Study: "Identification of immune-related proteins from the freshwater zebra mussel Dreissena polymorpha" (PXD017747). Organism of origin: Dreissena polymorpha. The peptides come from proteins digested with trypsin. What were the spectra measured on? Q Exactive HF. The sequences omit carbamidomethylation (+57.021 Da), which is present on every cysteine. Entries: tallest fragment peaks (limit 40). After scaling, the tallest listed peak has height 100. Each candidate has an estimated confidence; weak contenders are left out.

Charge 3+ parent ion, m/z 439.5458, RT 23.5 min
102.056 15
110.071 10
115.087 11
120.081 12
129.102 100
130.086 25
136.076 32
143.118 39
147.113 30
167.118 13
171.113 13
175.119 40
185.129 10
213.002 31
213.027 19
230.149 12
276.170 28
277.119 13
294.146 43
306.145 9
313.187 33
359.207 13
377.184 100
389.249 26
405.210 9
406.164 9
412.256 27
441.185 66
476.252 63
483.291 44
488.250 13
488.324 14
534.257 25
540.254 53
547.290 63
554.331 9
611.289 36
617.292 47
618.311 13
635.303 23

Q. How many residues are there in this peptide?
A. 11 residues long.

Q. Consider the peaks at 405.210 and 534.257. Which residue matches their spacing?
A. The interval measures 129.047 and matches glutamate (E), residue mass 129.043.

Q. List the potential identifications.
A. KFEETAAVM[Oxidation]M[Oxidation]K
Estimated confidence: firm, 99%

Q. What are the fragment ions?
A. 147.113: y1, 294.146: y2, 441.185: y3, 540.254: y4, 611.289: y5, 306.145: y5++, 276.170: b2, 405.210: b3, 534.257: b4, 635.303: b5, 129.102: y1-H2O, 130.086: y1-NH3, 230.149: y2-CH4SO, 277.119: y2-NH3, 377.184: y3-CH4SO, 476.252: y4-CH4SO, 547.290: y5-CH4SO, 617.292: b5-H2O, 102.056: E immonium, 120.081: F immonium